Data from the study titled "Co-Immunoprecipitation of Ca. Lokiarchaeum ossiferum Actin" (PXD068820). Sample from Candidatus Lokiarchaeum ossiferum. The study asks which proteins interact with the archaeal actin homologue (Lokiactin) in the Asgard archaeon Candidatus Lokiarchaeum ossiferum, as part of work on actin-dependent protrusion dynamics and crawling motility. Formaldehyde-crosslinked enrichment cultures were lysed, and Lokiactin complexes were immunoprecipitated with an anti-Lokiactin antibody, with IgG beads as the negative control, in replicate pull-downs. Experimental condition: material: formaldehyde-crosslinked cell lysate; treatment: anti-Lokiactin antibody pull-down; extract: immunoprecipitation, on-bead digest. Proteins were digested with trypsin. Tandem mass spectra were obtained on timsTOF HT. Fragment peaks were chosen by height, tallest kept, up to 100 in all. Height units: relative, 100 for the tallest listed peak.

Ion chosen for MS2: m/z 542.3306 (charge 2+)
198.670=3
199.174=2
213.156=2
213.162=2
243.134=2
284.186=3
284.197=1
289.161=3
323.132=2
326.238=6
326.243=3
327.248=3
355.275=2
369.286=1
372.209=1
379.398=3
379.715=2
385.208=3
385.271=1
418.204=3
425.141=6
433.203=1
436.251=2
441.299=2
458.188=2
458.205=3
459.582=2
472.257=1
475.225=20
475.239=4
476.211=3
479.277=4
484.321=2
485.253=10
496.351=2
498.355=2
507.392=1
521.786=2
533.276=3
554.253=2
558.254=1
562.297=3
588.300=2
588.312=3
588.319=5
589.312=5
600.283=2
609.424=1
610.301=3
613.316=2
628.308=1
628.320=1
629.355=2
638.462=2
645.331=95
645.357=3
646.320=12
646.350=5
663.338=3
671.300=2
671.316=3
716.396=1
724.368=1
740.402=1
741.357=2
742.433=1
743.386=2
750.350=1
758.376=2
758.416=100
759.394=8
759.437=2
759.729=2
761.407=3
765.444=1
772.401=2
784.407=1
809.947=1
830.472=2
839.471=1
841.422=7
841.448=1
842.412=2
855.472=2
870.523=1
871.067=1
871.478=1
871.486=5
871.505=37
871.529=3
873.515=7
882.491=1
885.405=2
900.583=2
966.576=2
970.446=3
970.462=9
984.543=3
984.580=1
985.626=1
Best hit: VLILGIGENR (99%)
Mods: none; Monoisotopic mass: 1082.6448 Da; Error: +1.7 ppm; Backbone bonds with an ion: 8 of 9; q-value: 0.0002; Organism: Candidatus Lokiarchaeum; Precursor neutral mass: 1082.647 Da; Order taken from the database: N9-R10
Matched peaks: 758.42 y7+; 645.33 y6+; 871.51 y8+; 475.23 y4+; 289.16 y2+; 326.24 b3+; 418.20 y3+; 458.21 y4-NH3+; 588.31 y5+; 379.72 y7++; 966.58 y9-H2O+; 496.35 b5+; 436.25 y8++; 213.16 b2+; 984.58 y9+; 609.42 b6+; 740.40 y7-H2O+; 628.31 y6-NH3+; 284.20 int. ILG